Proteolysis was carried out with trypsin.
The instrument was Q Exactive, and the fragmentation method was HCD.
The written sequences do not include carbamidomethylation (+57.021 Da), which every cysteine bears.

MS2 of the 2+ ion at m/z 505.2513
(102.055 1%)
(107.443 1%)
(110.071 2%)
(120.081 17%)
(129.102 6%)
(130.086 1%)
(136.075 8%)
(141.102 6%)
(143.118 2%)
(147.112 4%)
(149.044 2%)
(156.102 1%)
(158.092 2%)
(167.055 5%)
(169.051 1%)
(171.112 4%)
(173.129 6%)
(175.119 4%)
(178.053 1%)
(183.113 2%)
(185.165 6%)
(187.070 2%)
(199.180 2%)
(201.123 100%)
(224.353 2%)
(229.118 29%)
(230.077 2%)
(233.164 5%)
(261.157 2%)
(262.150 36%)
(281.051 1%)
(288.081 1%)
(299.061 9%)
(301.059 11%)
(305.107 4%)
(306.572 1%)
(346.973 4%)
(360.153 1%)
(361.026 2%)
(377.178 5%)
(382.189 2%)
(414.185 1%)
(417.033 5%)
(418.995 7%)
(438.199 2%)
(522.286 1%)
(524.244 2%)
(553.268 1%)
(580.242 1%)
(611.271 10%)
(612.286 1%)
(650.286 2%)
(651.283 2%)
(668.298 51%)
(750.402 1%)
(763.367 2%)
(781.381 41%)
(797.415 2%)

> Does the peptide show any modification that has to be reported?
No, nothing to report.

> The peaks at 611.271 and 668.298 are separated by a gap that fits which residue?
The peaks are 57.027 apart, matching glycine (G) with residue mass 57.021.

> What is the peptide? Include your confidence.
DILGSFDSR
Chance of being right: 0.99

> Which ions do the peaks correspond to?
120.081: F immonium
143.118: internal LG-CO
158.092: y_1-NH3+
171.112: internal LG
175.119: y_1+
201.123: a_2+
229.118: b_2+
262.150: y_2+
360.153: y_3-NH3+
377.178: y_3+
382.189: y_7-H2O++
524.244: y_4+
611.271: y_5+
650.286: y_6-H2O+
668.298: y_6+
763.367: y_7-H2O+
781.381: y_7+

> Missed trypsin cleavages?
Zero.

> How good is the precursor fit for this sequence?
Referenced to the computed m/z of 505.2511, the error is +0.4 ppm.

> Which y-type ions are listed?
y1, y2, y3, y4, y5, y6 and y7.